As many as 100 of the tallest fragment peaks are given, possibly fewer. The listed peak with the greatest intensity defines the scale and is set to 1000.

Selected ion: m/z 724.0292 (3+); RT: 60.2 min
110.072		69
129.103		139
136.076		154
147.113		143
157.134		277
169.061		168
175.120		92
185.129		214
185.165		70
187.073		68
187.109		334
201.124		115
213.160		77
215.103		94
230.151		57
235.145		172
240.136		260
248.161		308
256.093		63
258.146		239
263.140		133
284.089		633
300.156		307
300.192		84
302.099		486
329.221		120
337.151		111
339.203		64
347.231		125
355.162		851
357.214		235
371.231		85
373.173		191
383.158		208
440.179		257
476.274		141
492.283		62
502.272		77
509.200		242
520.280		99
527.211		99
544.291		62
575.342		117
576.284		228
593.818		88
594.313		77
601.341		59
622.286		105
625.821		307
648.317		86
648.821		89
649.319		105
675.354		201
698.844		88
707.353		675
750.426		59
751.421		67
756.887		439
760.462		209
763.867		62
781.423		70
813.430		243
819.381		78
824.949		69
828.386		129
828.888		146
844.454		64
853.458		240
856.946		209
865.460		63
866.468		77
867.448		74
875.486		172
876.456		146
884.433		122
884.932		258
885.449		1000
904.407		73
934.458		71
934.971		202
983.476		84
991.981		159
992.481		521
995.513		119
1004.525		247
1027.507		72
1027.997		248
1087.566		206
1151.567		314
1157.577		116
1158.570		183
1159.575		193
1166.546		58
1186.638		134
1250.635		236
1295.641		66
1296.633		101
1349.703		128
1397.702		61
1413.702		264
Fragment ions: 129.10 [y1-H2O]; 136.08 [immonium Y]; 147.11 [y1]; 169.06 [b2-H2O]; 185.17 [int. LV-CO]; 187.07 [b2]; 187.11 [int. DV-CO]; 201.12 [int. SL]; 213.16 [int. LV]; 215.10 [int. DV]; 230.15 [y2-H2O]; 235.15 [int. VY-CO]; 240.14 [int. GSL-H2O]; 248.16 [y2]; 258.15 [int. GSL]; 263.14 [int. VY]; 284.09 [b3-H2O]; 300.19 [int. SLV]; 302.10 [b3]; 329.22 [y3-H2O]; 339.20 [int. KVE-H2O]; 347.23 [y3]; 357.21 [int. KVE]; 383.16 [b4-H2O]; 440.18 [b5-H2O]; 476.27 [y4]; 527.21 [b6-H2O]; 544.29 [y10-CH4SO(2+)]; 575.34 [y5]; 576.28 [y10(2+)]; 593.82 [y11-CH4SO(2+)]; 625.82 [y11(2+)]; 675.35 [y12-CH4SO(2+)]; 698.84 [y12-NH3(2+)]; 707.35 [y12(2+)]; 756.89 [y13(2+)]; 760.46 [y7]; 813.43 [y14(2+)]; 824.95 [y15-CH4SO(2+)]; 853.46 [y16-CH4SO(2+)]; 856.95 [y15(2+)]; 875.49 [y8]; 876.46 [y16-H2O(2+)]; 885.45 [y16(2+)]; 1004.53 [y9]; 1087.57 [y10-CH4SO]; 1151.57 [y10]; 1166.55 [b11]; 1186.64 [y11-CH4SO]; 1250.64 [y11]; 1349.70 [y12-CH4SO]; 1413.70 [y12]
Peptide matches:
1) EGDVGSLVYVM[+15.9949]EDGKVEVTK (almost certain)
Modifications: oxidation on M11
Formula: C93H152N22O35S
Matched intensity: 62%
Cleavages seen: 17 of 19
Protein's organism: Homo sapiens
Precursor neutral mass: 2169.066 Da

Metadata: The sample under study is from Homo sapiens. Proteins were subjected to digestion with trypsin. Fragmentation used: HCD.